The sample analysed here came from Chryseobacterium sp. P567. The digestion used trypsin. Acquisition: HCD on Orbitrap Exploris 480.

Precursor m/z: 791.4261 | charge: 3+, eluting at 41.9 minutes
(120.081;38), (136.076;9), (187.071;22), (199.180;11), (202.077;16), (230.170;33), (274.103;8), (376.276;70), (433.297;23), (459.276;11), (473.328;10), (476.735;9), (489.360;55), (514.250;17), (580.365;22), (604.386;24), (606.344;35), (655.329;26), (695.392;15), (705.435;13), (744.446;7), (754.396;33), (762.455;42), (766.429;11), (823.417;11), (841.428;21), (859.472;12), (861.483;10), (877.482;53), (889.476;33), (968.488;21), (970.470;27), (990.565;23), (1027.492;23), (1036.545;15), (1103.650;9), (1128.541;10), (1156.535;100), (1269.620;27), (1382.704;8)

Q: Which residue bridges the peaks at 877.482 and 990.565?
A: The residue mass of leucine or isoleucine (L/I) is 113.084, which matches the gap of 113.083.

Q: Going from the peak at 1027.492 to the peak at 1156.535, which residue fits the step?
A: The match is glutamate (E): gap 129.043, residue mass 129.043.

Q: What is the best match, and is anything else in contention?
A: (tmt)-FYDVSEGEILIDGTDIK(tmt)
Confidence: 0.99

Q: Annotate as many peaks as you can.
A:
- 376.276: y1
- 489.360: y2
- 604.386: y3
- 705.435: y4
- 762.455: y5
- 877.482: y6
- 990.565: y7
- 1103.650: y8
- 766.429: y12^2
- 859.472: y14^2
- 655.329: b3
- 754.396: b4
- 841.428: b5
- 970.470: b6
- 1027.492: b7
- 1156.535: b8
- 1269.620: b9
- 1382.704: b10
- 744.446: y5-H2O
- 823.417: b5-H2O
- 1128.541: a8
- 187.071: internal EG
- 274.103: internal SEG
- 120.081: immonium F
- 136.076: immonium Y
- 230.170: whole tag